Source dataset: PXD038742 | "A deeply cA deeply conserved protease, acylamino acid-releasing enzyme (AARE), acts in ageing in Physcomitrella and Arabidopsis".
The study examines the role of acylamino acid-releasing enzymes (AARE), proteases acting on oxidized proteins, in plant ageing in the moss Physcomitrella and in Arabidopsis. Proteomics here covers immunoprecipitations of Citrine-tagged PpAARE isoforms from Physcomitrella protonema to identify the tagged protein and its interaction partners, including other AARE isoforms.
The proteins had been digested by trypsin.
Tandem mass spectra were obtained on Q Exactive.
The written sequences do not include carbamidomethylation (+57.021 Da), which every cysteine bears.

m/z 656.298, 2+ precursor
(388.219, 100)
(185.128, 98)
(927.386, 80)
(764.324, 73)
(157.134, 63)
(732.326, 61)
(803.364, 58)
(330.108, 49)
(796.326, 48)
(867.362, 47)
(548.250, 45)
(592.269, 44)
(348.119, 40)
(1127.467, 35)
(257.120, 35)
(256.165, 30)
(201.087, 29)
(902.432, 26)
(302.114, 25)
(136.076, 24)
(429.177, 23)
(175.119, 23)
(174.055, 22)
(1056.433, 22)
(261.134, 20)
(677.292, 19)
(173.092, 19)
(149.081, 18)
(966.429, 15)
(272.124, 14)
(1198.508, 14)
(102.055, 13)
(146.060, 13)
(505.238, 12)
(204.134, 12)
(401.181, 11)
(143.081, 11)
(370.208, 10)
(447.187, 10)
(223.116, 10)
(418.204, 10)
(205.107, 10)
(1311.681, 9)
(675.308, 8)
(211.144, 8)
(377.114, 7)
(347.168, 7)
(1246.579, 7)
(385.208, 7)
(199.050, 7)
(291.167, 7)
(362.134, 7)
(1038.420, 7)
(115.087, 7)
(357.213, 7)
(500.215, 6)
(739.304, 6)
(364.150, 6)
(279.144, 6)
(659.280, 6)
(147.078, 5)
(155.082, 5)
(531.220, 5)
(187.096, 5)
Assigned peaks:
204.134 → y(2)
291.167 → y(3)
388.219 → y(4)
548.250 → y(5)
677.292 → y(6)
764.324 → y(7)
927.386 → y(8)
1056.433 → y(9)
1127.467 → y(10)
1198.508 → y(11)
185.128 → b(2)
256.165 → b(3)
385.208 → b(4)
370.208 → y(4)-H2O
531.220 → y(5)-NH3
659.280 → y(6)-H2O
1038.420 → y(9)-H2O
157.134 → a(2)
357.213 → a(4)
115.087 → int. AA-CO
143.081 → int. AA
173.092 → int. AE-CO
201.087 → int. AE
272.124 → int. AAE
364.150 → int. AEY
377.114 → int. SEC
102.055 → immonium E
136.076 → immonium Y
Likeliest peptide: LAAEYSECPSGK (99%)
PTMs: only the fixed ones
Share of listed intensity explained: 52%
Backbone bonds with an ion: 10 of 11
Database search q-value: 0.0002
Observed mass: 1310.581 Da